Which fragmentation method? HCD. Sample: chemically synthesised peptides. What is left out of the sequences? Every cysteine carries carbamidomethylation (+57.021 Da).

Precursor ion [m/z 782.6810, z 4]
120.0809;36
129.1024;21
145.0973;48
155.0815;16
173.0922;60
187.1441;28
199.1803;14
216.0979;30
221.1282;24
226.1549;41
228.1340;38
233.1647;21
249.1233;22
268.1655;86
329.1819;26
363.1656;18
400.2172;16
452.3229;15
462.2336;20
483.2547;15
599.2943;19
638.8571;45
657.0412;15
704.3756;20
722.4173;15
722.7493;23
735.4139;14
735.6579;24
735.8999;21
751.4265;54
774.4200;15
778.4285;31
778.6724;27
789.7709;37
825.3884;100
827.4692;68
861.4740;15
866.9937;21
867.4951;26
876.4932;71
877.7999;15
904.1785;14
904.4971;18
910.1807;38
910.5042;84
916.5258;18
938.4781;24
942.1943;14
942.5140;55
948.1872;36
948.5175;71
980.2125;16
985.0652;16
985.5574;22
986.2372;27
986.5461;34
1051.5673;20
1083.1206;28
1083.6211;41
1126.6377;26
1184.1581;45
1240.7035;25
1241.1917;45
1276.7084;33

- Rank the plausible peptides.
  - ATLNTFLDSPVHVLLVMPKLIPEHWEK: 99%

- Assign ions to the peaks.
  462.2336 = y3+, 599.2943 = y4+, 825.3884 = y6+, 938.4781 = y7+, 1051.5673 = y8+, 1276.7084 = y10+, 638.8571 = y10++, 704.3756 = y11++, 866.9937 = y14++, 916.5258 = y15++, 985.0652 = y16++, 657.0412 = y16+++, 1083.1206 = y18++, 722.4173 = y18+++, 1126.6377 = y19++, 751.4265 = y19+++, 1184.1581 = y20++, 789.7709 = y20+++, 1240.7035 = y21++, 827.4692 = y21+++, 876.4932 = y22+++, 910.1807 = y23+++, 948.1872 = y24+++, 173.0922 = b2+, 400.2172 = b4+, 129.1024 = y1-H2O+, 155.0815 = b2-H2O+, 268.1655 = b3-H2O+, 483.2547 = b5-H2O+, 145.0973 = a2+, 778.4285 = precursor-NH3++++, 216.0979 = int NT, 221.1282 = int TF-CO, 226.1549 = int PK, 228.1340 = int LN, 249.1233 = int TF, 329.1819 = int TLN, 363.1656 = int NTF, 452.3229 = int PKLI, 120.0809 = imm F, 722.7493 = y18+++ 13C, 778.6724 = precursor-NH3++++ 13C, 867.4951 = y14++ 13C, 948.5175 = y24+++ 13C, 1083.6211 = y18++ 13C